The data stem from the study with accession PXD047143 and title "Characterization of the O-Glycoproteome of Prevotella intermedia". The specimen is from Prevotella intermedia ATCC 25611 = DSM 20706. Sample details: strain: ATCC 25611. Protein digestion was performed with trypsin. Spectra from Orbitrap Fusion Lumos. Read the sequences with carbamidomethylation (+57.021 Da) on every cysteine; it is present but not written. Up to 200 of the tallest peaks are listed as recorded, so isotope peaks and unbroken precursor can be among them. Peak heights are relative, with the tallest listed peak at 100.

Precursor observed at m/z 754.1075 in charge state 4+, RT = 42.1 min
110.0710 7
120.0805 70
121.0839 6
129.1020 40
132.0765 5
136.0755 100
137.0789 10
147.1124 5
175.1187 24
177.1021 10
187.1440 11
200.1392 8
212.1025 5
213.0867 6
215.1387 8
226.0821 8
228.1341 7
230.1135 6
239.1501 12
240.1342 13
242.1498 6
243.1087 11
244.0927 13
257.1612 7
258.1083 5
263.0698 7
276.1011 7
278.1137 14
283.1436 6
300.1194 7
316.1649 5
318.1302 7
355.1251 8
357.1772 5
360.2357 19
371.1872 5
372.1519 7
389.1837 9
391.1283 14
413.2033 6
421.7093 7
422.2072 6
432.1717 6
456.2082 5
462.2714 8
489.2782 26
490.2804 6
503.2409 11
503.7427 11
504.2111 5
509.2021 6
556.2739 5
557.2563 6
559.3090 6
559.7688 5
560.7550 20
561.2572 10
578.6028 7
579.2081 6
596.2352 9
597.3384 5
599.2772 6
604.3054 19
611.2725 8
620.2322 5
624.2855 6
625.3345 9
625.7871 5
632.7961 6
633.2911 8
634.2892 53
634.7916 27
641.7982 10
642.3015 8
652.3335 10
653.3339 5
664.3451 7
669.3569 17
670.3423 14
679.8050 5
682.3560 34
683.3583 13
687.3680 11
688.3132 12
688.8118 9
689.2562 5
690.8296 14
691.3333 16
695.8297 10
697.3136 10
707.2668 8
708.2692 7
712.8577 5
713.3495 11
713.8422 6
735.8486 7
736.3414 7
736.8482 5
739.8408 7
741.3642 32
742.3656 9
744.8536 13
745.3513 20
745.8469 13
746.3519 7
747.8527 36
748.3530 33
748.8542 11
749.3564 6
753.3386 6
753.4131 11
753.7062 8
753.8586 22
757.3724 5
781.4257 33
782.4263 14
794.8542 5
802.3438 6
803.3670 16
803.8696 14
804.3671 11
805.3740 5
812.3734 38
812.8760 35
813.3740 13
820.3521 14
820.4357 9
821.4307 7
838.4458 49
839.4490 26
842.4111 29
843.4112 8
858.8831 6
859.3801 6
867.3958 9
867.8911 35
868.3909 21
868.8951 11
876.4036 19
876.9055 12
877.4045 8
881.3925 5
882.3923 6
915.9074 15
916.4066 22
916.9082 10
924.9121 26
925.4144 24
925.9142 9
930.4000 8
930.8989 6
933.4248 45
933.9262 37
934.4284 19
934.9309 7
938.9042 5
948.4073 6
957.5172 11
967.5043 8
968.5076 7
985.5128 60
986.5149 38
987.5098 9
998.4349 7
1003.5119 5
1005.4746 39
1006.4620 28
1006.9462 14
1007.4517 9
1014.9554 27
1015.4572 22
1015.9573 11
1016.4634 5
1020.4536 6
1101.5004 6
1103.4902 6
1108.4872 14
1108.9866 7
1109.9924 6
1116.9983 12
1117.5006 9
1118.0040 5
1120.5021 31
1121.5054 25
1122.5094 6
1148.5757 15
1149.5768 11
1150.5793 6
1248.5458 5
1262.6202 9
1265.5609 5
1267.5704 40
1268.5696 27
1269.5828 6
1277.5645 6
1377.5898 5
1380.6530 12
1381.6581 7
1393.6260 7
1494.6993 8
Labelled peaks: 110.07 is Imm-H; 120.08 is Imm-F; 121.08 is Imm-F 13C; 136.08 is Imm-Y; 137.08 is Imm-Y 13C; 175.12 is y1; 200.14 is internal-NL-CO; 226.08 is internal-EN-H2O; 228.13 is internal-NL; 230.11 is internal-QE-CO; 243.11 is internal-NQ; 244.09 is internal-EN; 258.11 is internal-QE; 278.11 is internal-YN; 357.18 is internal-ENL; 360.24 is y3; 371.19 is y6 2+; 372.15 is internal-NQE; 421.71 is y7 2+; 422.21 is y7 2+ 13C; 462.27 is b4; 489.28 is y4; 490.28 is y4 13C; 503.24 is y8 2+; 503.74 is y8 2+ 13C; 560.76 is y9 2+; 561.26 is y9 2+ 13C; 597.34 is a5; 604.31 is y5; 625.33 is b5; 634.29 is y10 2+; 634.79 is y10 2+ 13C; 664.35 is b6-H2O; 682.36 is b6; 683.36 is b6 13C; 690.83 is y11 2+; 691.33 is y11 2+ 13C; 741.36 is y6; 742.37 is y6 13C; 747.85 is y12 2+; 748.35 is y12 2+ 13C; 748.85 is y12 2+ 13C2; 749.36 is y12 2+ 13C3; 781.43 is b7; 782.43 is b7 13C; 803.37 is y13-H2O 2+; 803.87 is y13-H2O 2+ 13C; 804.37 is y13-H2O 2+ 13C2; 812.37 is y13 2+; 812.88 is y13 2+ 13C; 813.37 is y13 2+ 13C2; 820.44 is b8-H2O; 838.45 is b8; 839.45 is b8 13C; 842.41 is y7; 843.41 is y7 13C; 867.40 is y14-H2O 2+; 867.89 is y14-NH3 2+; 868.39 is y14-NH3 2+ 13C; 868.90 is y14-NH3 2+ 13C2; 876.40 is y14 2+; 876.91 is y14 2+ 13C; 877.40 is y14 2+ 13C2; 924.91 is y15-NH3 2+; 925.41 is y15-NH3 2+ 13C; 925.91 is y15-NH3 2+ 13C2; 933.42 is y15 2+; 933.93 is y15 2+ 13C; 934.43 is y15 2+ 13C2; 934.93 is y15 2+ 13C3; 957.52 is a9; 967.50 is b9-H2O; 968.51 is b9-H2O 13C; 985.51 is b9; 986.51 is b9 13C; 987.51 is b9 13C2; 1005.47 is y8; 1014.96 is y16 2+; 1015.46 is y16 2+ 13C; 1015.96 is y16 2+ 13C2; 1016.46 is y16 2+ 13C3; 1108.49 is y18-NH3 2+; 1108.99 is y18-NH3 2+ 13C; 1117.00 is y18 2+; 1117.50 is y18 2+ 13C; 1118.00 is y18 2+ 13C2; 1120.50 is y9; 1121.51 is y9 13C; 1122.51 is y9 13C2; 1148.58 is b10; 1149.58 is b10 13C; 1150.58 is b10 13C2; 1262.62 is b11; 1267.57 is y10; 1268.57 is y10 13C; 1269.58 is y10 13C2; 1380.65 is y11; 1381.66 is y11 13C; 1494.70 is y12
Rank 1: KFSVYGVGFYNQENLFDYTHDEGKR
Conf.: confident
Mods: none
Molecular formula: C138H193N35O42
Monoisotopic mass: 3012.4042 Da
Error: -1.1 ppm
Residues the ladder does not order: K1-V4, G23-K24